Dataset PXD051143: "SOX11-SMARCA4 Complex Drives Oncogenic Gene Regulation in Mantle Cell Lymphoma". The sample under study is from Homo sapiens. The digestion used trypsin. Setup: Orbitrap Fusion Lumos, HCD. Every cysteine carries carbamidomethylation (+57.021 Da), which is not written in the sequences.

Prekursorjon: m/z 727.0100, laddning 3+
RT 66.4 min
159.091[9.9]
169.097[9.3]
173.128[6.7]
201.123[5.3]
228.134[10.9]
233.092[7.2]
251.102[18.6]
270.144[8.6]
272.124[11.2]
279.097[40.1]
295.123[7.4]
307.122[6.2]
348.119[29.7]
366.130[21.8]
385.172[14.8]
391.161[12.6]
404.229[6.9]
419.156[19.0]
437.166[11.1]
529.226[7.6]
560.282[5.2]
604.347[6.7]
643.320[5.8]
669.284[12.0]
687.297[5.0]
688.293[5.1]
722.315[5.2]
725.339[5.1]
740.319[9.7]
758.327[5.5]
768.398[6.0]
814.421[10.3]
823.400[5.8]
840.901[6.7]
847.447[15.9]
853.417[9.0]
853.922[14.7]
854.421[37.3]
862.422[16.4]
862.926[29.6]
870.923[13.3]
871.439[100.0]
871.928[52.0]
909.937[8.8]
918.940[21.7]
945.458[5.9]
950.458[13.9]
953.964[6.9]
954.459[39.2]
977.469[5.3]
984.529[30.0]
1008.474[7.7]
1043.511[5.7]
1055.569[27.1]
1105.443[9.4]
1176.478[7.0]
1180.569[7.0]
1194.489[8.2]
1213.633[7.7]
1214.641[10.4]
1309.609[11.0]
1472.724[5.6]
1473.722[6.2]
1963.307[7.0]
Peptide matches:
#1 GDVAEGDLIEHFSQ[+0.9840]FGTVEK: 0.80
#2 none of these: 0.20
Observed mass: 2178.008 Da
Labelled peaks:
b3: 272.124
b6: 529.226
y13++: 768.398
y15++: 854.421
y16-H2O++: 909.937
y16++: 918.940
y17-H2O++: 945.458
y17++: 954.459
y9: 1043.511
y10: 1180.569
y11: 1309.609